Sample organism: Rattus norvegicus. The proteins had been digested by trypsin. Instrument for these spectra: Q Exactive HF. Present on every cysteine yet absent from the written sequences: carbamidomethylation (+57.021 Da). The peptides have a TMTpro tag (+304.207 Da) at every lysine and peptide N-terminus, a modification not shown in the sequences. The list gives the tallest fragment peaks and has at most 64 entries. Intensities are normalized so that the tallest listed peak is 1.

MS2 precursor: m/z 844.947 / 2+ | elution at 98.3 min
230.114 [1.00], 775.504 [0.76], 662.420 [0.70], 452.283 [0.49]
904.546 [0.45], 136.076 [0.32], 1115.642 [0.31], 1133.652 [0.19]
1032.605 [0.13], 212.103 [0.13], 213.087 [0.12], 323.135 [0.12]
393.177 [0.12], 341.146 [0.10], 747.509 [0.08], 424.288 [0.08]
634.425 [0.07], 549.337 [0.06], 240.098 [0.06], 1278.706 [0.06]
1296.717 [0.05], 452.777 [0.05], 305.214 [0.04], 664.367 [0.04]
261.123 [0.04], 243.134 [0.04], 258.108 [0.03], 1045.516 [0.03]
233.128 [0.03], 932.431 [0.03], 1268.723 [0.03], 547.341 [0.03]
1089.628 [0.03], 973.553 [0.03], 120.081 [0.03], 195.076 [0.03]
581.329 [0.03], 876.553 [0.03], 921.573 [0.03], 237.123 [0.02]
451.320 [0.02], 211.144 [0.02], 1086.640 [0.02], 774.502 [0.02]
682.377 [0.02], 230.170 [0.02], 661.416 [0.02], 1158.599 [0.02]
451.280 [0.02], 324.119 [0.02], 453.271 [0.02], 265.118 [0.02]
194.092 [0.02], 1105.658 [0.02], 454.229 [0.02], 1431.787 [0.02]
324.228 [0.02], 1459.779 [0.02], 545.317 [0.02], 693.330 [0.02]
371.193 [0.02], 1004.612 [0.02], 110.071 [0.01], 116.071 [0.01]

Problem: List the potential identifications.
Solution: FPLIEQTYYPN
Confidence in the match: 99%
Close rivals: none

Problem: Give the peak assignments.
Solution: 120.081 = imm. F, 136.076 = imm. Y, 211.144 = int. PL, 212.103 = y2-H2O, 213.087 = y2-NH3, 230.114 = y2, 233.128 = int. YP-CO, 237.123 = int. TY-CO, 240.098 = int. EQ-H2O, 243.134 = int. IE, 258.108 = int. EQ, 261.123 = int. YP, 265.118 = int. TY, 305.214 = cleaved tag, 324.228 = int. PLI, 371.193 = int. IEQ, 393.177 = y3, 424.288 = a1, 452.283 = b1, 453.271 = int. PLIE, 549.337 = b2, 581.329 = int. PLIEQ, 634.425 = a3, 662.420 = b3, 682.377 = int. PLIEQT, 747.509 = a4, 775.504 = b4, 876.553 = a5, 904.546 = b5, 1004.612 = a6, 1032.605 = b6, 1105.658 = a7, 1115.642 = b7-H2O, 1133.652 = b7, 1268.723 = a8, 1278.706 = b8-H2O, 1296.717 = b8, 1431.787 = a9, 1459.779 = b9

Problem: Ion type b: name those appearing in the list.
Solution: b1, b2, b3, b4, b5, b6, b7, b8 and b9.

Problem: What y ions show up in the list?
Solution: y2 and y3.

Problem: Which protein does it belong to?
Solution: Synapsin-2 (Syn2, Q63537), residues 245 to 255.

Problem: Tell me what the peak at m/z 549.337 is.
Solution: The peak at m/z 549.337 comes from b2, that is, the first 2 residues (FP), charge 1+.